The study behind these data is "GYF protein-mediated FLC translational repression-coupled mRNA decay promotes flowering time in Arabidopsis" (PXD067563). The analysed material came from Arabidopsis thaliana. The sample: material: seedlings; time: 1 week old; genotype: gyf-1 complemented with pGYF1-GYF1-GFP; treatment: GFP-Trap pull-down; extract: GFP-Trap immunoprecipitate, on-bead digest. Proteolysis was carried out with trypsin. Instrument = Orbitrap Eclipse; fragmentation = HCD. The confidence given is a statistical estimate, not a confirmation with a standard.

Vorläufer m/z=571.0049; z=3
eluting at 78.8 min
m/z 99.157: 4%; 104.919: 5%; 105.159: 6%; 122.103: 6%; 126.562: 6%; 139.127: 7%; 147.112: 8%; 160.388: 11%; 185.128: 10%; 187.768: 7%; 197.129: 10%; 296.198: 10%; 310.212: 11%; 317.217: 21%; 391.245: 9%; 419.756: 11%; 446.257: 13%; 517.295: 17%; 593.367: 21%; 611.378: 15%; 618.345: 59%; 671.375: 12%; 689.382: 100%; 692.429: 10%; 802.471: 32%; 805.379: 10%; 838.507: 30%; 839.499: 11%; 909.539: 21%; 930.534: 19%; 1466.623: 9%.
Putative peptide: VPVITTVAGALATAEGIK
ID confidence: 98%
Mods: none; Molecular formula: C77H135N19O24; Bonds covered: 12 of 17; Observed mass: 1709.993 Da; Stretches of unproven order: V1-P2, I4-T6, V7-A8, G16-I17
Fragment assignments: y7 689.382 | y6 618.345 | y8 802.471 | b9 838.507 | b6-H2O 593.367 | b10 909.539 | y3 317.217 | y10 930.534 | y5 517.295 | b6 611.378 | y4 446.257 | y7-H2O 671.375 | internal PVI 310.212 | b3 296.198 | b2 197.129 | internal AL 185.128 | b7-H2O 692.429 | y1 147.112